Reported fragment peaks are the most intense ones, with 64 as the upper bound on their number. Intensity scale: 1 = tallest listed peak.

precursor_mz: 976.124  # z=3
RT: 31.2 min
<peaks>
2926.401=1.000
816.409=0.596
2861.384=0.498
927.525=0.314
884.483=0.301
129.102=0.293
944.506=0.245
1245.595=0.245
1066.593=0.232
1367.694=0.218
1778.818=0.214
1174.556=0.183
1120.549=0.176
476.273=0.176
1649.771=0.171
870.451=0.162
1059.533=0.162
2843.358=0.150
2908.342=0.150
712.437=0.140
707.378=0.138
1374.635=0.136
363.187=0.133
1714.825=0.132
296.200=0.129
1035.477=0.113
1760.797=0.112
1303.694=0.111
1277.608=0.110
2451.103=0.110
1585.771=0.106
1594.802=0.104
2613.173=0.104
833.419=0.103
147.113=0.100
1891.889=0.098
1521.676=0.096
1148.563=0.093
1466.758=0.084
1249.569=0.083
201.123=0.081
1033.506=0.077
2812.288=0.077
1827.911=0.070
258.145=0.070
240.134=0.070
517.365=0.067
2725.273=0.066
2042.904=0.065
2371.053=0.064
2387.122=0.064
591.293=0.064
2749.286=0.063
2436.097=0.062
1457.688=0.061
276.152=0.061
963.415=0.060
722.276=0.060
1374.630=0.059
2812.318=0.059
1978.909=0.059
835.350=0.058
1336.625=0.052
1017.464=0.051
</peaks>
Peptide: LSIIERGDC(+47.98)IEKM(+15.99)EADDKPQDLSEK (90%)
Modified residues: trioxidation on C9 and oxidation on M13
Formula: C119H200N32O49S2
Neutral mass: 2925.350 Da
Stretches of unproven order: L1-S2, I4-E5, G7-D8, P19-Q20
Annotation:
- 129.102: y1-H2O
- 147.113: y1
- 201.123: b2
- 258.145: y2-H2O
- 276.152: y2
- 296.200: b3-H2O
- 363.187: y3
- 476.273: y4
- 591.293: y5
- 712.437: b6
- 816.409: y7
- 884.483: b8
- 944.506: y8
- 1017.464: b9-H2O
- 1035.477: b9
- 1059.533: y9
- 1148.563: b10
- 1174.556: y10
- 1245.595: y11
- 1277.608: b11
- 1374.635: y12
- 1521.676: y13
- 1585.771: y14-CH4SO
- 1649.771: y14
- 1714.825: y15-CH4SO
- 1760.797: y15-H2O
- 1778.818: y15
- 1891.889: y16
- 2042.904: y17
- 2371.053: y20
- 2436.097: y21-CH4SO
- 2451.103: b21
- 2613.173: y22
- 2749.286: y24-CH4SO

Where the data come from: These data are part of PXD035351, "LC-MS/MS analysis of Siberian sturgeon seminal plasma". Source organism: Acipenser baerii. Protein digestion was performed with trypsin. Spectrometer: Orbitrap Exploris 480.